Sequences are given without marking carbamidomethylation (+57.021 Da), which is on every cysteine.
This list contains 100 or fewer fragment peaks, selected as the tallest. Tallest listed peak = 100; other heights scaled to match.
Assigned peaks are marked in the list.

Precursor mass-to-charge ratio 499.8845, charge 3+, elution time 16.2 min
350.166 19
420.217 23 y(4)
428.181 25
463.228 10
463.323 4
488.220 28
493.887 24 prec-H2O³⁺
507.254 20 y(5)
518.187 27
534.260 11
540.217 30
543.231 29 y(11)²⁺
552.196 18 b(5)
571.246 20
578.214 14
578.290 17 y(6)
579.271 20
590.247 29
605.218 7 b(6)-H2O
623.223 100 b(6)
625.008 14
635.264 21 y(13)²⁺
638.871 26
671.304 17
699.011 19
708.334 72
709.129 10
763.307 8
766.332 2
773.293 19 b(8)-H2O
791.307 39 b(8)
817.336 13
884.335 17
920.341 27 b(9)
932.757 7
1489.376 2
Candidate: DLSPDAPAEASTSGR, carrying an aluminium ion in place of three protons (+23.958 Da) at an undetermined site, 90%
Protein match: Uncharacterized protein (CHLRE_02g077200v5, A0A2K3E093)
Position in protein: 32-46
Measured neutral mass: 1496.632 Da

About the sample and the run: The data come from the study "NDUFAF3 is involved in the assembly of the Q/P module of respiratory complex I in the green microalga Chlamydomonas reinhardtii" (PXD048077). Origin (species): Chlamydomonas reinhardtii. Experimental condition: material: purified mitochondria; extract: immunoprecipitation eluate. The enzyme used for digestion was trypsin. The experiment used Q Exactive as its mass spectrometer.